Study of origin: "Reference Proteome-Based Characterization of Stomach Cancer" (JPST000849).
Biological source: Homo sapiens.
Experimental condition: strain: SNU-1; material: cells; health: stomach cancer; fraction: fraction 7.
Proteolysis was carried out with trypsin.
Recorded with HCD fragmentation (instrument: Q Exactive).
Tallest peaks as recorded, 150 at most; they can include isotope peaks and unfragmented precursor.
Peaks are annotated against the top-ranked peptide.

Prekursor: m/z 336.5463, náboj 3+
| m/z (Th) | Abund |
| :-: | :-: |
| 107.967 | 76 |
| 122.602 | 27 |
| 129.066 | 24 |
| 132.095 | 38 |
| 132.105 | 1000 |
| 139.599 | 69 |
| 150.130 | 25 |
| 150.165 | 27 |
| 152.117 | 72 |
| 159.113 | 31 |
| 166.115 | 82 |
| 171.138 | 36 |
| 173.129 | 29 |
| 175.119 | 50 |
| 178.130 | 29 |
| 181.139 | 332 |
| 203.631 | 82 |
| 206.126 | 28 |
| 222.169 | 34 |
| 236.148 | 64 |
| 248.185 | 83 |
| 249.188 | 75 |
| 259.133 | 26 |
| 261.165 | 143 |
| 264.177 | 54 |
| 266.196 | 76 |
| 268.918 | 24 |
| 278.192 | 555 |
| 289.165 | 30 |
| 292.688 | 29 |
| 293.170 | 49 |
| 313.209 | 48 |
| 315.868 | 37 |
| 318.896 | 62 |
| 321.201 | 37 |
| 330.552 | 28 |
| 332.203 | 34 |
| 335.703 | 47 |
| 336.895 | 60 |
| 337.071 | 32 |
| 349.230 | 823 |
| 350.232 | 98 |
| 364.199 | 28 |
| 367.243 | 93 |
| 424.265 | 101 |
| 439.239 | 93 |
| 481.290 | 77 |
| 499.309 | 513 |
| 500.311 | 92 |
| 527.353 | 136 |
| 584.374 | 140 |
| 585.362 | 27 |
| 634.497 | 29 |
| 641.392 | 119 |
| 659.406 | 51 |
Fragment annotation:
  181.139 y1+ +R(+6.02)
  527.353 y4+ +K(+4.03)DV
  264.177 y4++
  584.374 y5+ +G
  292.688 y5++
  349.230 y6++ +L
  132.095 y2-NH3++
Candidate: NVPLGK(+4.03)DVR(+6.02)
Assignment confidence: 0.90
Monoisotopic mass: 1006.6169 Da
Share of listed intensity explained: 25%
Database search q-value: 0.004
From protein: Alpha-N-acetylgalactosaminide alpha-2,6-sialyltransferase 1 (ST6GALNAC1, Q9NSC7)
Location: 432-440
Species: Homo sapiens
Precursor neutral mass: 1006.617 Da
Order not shown by the fragments: N1-P3, K6-V8